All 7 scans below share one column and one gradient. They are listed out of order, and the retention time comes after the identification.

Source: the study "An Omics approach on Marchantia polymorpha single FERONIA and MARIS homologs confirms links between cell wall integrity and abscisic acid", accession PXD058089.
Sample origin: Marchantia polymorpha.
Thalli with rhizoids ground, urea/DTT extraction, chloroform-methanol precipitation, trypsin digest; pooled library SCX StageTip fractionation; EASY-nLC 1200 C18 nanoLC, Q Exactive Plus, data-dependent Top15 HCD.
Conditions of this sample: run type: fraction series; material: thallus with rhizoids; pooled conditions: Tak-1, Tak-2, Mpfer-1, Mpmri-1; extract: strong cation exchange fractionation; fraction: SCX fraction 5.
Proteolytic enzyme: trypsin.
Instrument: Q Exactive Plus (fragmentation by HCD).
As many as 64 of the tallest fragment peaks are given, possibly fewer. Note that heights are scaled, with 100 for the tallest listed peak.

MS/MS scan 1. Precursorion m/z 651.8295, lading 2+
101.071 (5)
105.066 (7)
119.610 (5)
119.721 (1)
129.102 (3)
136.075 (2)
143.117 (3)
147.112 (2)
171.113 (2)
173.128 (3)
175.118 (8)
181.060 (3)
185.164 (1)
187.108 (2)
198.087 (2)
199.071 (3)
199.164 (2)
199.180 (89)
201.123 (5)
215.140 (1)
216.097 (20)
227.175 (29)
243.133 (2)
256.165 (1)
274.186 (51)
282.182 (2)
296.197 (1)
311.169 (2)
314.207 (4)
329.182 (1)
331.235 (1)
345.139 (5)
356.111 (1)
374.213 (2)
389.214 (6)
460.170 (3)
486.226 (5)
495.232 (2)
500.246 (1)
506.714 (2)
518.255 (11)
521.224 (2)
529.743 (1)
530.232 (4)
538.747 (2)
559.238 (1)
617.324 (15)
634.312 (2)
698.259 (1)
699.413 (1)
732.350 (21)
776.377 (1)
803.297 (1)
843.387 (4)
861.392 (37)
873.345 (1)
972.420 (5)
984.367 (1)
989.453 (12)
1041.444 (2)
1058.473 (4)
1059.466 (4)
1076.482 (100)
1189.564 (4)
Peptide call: LISQEDVEDVR
Match confidence: very strong
Explained peaks:
  101.071 imm(Q)
  173.128 int. IS-CO
  175.118 y1
  198.087 int. SQ-H2O
  199.180 a2
  201.123 int. IS
  216.097 int. SQ
  227.175 b2
  274.186 y2
  296.197 b3-H2O
  311.169 int. ISQ-H2O
  314.207 b3
  329.182 int. ISQ
  345.139 int. SQE
  389.214 y3
  460.170 int. SQED
  486.226 y8-H2O²⁺
  495.232 y8²⁺
  500.246 y4-H2O
  518.255 y4
  529.743 y9-H2O²⁺
  530.232 y9-NH3²⁺
  538.747 y9²⁺
  617.324 y5
  732.350 y6
  843.387 y7-H2O
  861.392 y7
  972.420 y8-NH3
  989.453 y8
  1058.473 y9-H2O
  1059.466 y9-NH3
  1076.482 y9
  1189.564 y10
Retention time: 53.0 min

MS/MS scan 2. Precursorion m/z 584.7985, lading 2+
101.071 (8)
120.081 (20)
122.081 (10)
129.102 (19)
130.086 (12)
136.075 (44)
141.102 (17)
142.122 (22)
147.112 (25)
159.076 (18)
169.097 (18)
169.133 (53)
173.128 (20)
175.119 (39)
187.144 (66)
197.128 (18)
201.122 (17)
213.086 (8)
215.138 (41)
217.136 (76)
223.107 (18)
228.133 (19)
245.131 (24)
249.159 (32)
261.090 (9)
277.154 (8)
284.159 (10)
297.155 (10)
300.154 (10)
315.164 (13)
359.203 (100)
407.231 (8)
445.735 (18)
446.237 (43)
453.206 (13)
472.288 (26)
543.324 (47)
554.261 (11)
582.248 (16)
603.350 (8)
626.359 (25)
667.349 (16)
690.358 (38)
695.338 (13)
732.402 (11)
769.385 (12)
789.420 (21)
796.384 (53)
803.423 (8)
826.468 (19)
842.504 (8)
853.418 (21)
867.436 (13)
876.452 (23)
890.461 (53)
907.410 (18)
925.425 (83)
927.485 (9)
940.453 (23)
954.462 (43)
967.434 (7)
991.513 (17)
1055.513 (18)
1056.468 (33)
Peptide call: ITSAELM(ox)M(ox)LK
Match confidence: very strong
Explained peaks:
  129.102 y1-H2O
  130.086 y1-NH3
  147.112 y1
  187.144 a2
  197.128 b2-H2O
  215.138 b2
  284.159 b3-H2O
  407.231 y3
  554.261 y4
  603.350 y5-CH4SO
  667.349 y5
  796.384 y6
  867.436 y7
  890.461 y8-CH4SO
  954.462 y8
  991.513 y9-CH4SO
  1055.513 y9
Retention time: 54.6 min

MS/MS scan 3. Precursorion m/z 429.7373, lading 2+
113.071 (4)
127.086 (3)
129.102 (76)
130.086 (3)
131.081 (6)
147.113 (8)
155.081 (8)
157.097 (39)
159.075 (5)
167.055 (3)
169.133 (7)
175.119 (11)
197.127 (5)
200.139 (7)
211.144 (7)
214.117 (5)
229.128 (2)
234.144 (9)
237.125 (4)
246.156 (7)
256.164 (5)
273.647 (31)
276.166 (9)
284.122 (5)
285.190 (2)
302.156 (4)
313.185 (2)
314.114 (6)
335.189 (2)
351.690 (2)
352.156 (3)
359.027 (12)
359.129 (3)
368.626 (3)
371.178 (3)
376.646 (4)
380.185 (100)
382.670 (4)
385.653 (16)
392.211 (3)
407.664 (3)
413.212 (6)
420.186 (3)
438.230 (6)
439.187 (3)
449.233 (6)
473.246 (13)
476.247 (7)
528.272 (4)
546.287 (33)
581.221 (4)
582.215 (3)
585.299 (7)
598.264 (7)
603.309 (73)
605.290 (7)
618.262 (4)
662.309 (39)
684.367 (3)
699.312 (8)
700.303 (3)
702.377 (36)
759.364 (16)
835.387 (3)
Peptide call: GVVGPGGTSK
Match confidence: very strong
Explained peaks:
  127.086 int. GP-CO
  129.102 a2
  130.086 y1-NH3
  131.081 int. GT-CO
  147.113 y1
  155.081 int. GP
  157.097 b2
  159.075 int. GT
  234.144 y2
  256.164 b3
  273.647 y6²⁺
  285.190 a4
  302.156 y7²⁺
  313.185 b4
  335.189 y3
  351.690 y8²⁺
  392.211 y4
  449.233 y5
  528.272 y6-H2O
  546.287 y6
  585.299 y7-H2O
  603.309 y7
  684.367 y8-H2O
  702.377 y8
Apparently also in the isolation window: VPGETEAR, charge 2, m/z 429.72; its peaks: y1 175.119, b2 197.127, y2 246.156, y4 476.247, y5 605.290, y6 662.309, y7 759.364
Retention time: 12.6 min

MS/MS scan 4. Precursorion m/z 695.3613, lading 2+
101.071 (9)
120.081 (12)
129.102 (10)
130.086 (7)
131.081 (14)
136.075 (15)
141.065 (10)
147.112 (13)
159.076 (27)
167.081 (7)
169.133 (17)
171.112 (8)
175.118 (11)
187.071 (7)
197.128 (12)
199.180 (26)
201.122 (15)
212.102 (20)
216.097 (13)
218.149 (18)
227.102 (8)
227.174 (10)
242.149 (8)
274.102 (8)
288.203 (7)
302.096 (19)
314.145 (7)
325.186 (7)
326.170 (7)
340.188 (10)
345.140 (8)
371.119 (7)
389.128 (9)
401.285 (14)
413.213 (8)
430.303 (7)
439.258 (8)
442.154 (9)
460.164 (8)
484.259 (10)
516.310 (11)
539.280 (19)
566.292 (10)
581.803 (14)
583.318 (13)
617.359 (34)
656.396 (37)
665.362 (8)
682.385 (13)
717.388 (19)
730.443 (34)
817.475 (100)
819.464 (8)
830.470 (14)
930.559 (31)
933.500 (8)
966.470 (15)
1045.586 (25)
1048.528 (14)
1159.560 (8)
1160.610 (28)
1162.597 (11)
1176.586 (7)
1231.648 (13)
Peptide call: ASADDLSLTDILR
Match confidence: strong
Explained peaks:
  131.081 a2
  141.065 b2-H2O
  159.076 b2
  175.118 y1
  187.071 int. AD
  199.180 int. IL-CO
  201.122 int. LS
  212.102 b3-H2O
  227.174 int. IL
  274.102 int. SAD
  288.203 y2
  302.096 int. ADD
  345.140 b4
  389.128 int. SADD
  401.285 y3
  442.154 b5-H2O
  460.164 b5
  516.310 y4
  617.359 y5
  730.443 y6
  817.475 y7
  930.559 y8
  1045.586 y9
  1160.610 y10
  1231.648 y11
Apparently also in the isolation window: VANQAVVLLQDNYPELVAK, charge 3, m/z 695.39; its peaks: y1 147.112, b2 171.112, y2 218.149, b4 413.213, y4 430.303, b6 583.318, y6 656.396, b7 682.385, y8 933.500, y9 1048.528, y10 1176.586
Retention time: 86.2 min

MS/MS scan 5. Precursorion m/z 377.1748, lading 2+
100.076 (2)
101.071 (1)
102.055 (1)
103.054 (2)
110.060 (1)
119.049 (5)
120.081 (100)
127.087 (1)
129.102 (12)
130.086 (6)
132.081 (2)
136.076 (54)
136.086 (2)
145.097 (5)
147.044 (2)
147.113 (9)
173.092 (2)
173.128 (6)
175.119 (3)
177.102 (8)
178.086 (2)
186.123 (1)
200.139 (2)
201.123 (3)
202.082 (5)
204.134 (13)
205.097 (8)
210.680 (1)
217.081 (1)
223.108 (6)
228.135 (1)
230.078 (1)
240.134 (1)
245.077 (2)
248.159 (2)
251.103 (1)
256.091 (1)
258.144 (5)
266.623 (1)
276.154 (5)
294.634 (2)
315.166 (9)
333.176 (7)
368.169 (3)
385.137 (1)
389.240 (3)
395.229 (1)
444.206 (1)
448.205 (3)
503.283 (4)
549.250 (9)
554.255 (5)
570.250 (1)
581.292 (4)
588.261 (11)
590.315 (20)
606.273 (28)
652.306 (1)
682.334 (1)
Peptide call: FGTDEGK
Match confidence: very strong
Explained peaks:
  102.055 imm(E)
  120.081 imm(F)
  129.102 y1-H2O
  130.086 y1-NH3
  147.113 y1
  177.102 a2
  186.123 y2-H2O
  204.134 y2
  205.097 b2
  217.081 int. TD
  245.077 int. DE
  294.634 y6-H2O²⁺
  315.166 y3-H2O
  333.176 y3
  368.169 p-H2O²⁺
  448.205 y4
  549.250 y5
  588.261 y6-H2O
  606.273 y6
Retention time: 10.1 min

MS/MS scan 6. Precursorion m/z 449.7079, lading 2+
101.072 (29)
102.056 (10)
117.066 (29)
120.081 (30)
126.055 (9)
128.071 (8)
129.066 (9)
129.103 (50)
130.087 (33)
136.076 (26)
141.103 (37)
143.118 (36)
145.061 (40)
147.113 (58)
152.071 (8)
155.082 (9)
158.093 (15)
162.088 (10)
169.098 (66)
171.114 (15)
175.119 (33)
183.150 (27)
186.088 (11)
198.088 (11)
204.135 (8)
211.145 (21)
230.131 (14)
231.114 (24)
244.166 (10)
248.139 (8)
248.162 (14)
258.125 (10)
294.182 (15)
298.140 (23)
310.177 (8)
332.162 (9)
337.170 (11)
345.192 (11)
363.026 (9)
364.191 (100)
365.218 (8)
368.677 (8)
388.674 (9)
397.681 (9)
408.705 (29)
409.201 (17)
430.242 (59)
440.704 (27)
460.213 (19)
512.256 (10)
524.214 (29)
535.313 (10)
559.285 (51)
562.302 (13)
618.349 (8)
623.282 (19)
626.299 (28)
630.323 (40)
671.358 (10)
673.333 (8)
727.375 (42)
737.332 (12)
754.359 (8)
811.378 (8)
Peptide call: SGQNM(ox)AFK
Match confidence: very strong
Explained peaks:
  101.072 imm(Q)
  117.066 a2
  120.081 imm(F)
  129.103 y1-H2O
  130.087 y1-NH3
  145.061 b2
  147.113 y1
  294.182 y2
  365.218 y3
  397.681 y7-NH3²⁺
  440.704 p-H2O²⁺
  512.256 y4
  562.302 y5-CH4SO
  626.299 y5
  737.332 y6-NH3
  754.359 y6
  811.378 y7
Retention time: 20.3 min

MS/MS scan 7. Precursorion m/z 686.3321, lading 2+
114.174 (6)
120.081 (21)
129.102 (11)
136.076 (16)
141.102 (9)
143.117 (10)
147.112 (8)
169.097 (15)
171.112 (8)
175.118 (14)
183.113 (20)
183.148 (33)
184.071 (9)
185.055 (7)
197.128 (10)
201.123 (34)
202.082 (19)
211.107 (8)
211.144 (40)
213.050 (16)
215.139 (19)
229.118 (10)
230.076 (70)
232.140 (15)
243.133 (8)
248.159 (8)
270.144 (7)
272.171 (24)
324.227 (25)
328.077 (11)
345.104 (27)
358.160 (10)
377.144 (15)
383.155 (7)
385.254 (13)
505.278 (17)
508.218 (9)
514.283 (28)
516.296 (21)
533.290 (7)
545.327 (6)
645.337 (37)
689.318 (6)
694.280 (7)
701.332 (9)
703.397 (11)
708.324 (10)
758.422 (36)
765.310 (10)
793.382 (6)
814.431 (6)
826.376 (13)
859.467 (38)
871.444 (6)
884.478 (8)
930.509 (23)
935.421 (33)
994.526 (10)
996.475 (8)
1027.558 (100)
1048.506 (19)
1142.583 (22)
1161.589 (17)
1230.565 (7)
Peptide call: NDDPATLEMLPR
Match confidence: very strong
Explained peaks:
  141.102 int. PA-CO
  169.097 int. PA
  175.118 y1
  183.148 int. LP-CO
  197.128 int. TL-H2O
  202.082 a2
  211.144 int. LP
  213.050 b2-NH3
  215.139 int. TL
  230.076 b2
  243.133 int. LE
  270.144 int. PAT
  272.171 y2
  328.077 b3-NH3
  345.104 b3
  385.254 y3
  505.278 y9-H2O²⁺
  514.283 y9²⁺
  516.296 y4
  645.337 y5
  758.422 y6
  859.467 y7
  930.509 y8
  1027.558 y9
  1142.583 y10
Retention time: 74.4 min